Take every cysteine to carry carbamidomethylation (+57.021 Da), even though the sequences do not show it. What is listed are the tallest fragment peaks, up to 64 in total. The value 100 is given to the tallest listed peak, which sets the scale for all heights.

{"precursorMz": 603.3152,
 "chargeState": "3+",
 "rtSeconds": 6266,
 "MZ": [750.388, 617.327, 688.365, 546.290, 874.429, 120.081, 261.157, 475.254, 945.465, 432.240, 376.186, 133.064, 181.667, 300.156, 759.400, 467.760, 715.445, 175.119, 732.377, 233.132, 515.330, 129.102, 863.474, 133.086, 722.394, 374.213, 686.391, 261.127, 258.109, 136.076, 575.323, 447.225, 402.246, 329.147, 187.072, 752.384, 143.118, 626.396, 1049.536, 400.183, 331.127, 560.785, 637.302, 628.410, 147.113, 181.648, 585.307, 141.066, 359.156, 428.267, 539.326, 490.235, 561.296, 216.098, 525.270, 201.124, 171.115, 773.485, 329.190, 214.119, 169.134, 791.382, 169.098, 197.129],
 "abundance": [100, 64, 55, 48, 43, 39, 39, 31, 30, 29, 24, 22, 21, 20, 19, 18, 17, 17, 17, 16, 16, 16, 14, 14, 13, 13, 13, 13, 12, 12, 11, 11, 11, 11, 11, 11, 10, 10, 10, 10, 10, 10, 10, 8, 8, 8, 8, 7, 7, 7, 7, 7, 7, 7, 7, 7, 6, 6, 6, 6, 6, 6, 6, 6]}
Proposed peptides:
- M[Oxidation]ILTGAFLADAAAAVDNK, firm
Modified residues: oxidation on M1; Elemental formula: C79H130N20O26S; Theoretical neutral mass: 1806.9186 Da; Mass error: +2.9 ppm; Intensity explained: 66%; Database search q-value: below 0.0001
Fragment matches:
m/z 147.113: y(1)
m/z 261.157: y(2)
m/z 376.186: y(3)
m/z 546.290: y(5)
m/z 617.327: y(6)
m/z 688.365: y(7)
m/z 759.400: y(8)
m/z 874.429: y(9)
m/z 945.465: y(10)
m/z 261.127: b(2)
m/z 374.213: b(3)
m/z 750.388: b(7)
m/z 863.474: b(8)
m/z 1049.536: b(10)
m/z 129.102: y(1)-H2O
m/z 359.156: y(3)-NH3
m/z 197.129: b(2)-CH4SO
m/z 585.307: b(6)-H2O
m/z 686.391: b(7)-CH4SO
m/z 732.377: b(7)-H2O
m/z 233.132: a(2)
m/z 722.394: a(7)
m/z 143.118: internal-AV-CO
m/z 171.115: internal-AV
m/z 187.072: internal-AD
m/z 214.119: internal-AAA
m/z 258.109: internal-ADA
m/z 300.156: internal-LAD
m/z 329.147: internal-VDN
m/z 400.183: internal-AVDN
m/z 447.225: internal-FLAD
m/z 120.081: imm. F

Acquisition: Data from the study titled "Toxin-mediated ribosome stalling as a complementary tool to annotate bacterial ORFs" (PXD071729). This one is from Mycobacterium tuberculosis H37Rv. Proteins were digested with trypsin. Instrument used: Orbitrap Eclipse.